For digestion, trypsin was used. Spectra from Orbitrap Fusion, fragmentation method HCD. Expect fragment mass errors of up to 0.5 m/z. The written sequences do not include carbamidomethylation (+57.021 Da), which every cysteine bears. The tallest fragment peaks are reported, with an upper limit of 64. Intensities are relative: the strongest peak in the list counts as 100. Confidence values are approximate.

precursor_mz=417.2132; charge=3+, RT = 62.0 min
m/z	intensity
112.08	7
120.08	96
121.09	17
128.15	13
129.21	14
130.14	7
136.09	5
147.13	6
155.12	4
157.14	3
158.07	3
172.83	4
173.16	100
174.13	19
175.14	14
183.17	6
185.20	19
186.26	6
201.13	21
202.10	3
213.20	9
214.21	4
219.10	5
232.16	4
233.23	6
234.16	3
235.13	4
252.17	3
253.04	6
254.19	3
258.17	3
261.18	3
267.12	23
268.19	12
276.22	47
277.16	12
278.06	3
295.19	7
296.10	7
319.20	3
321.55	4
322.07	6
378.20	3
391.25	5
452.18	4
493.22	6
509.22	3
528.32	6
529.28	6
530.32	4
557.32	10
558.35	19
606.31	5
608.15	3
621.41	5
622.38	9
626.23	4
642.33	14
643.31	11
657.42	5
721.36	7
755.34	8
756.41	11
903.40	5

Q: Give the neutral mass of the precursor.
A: Result 1248.618 Da; calc: (m/z − 1.00728) × 3.

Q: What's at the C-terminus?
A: R (arginine).

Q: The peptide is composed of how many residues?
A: Length: 10 residues.

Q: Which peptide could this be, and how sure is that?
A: TVFFLNHDTR 0.99

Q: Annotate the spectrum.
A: 120.08 [immonium F], 157.14 [y1-H2O], 173.16 [a2], 175.14 [y1], 183.17 [b2-H2O], 201.13 [b2], 258.17 [y2-H2O], 276.22 [y2], 391.25 [y3], 528.32 [y4], 642.33 [y5], 755.34 [y6]

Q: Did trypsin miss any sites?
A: Missed cleavages: none.

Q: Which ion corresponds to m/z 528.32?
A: The annotation at m/z 528.32 is y4, which stands for the last 4 residues (HDTR), charge 1+.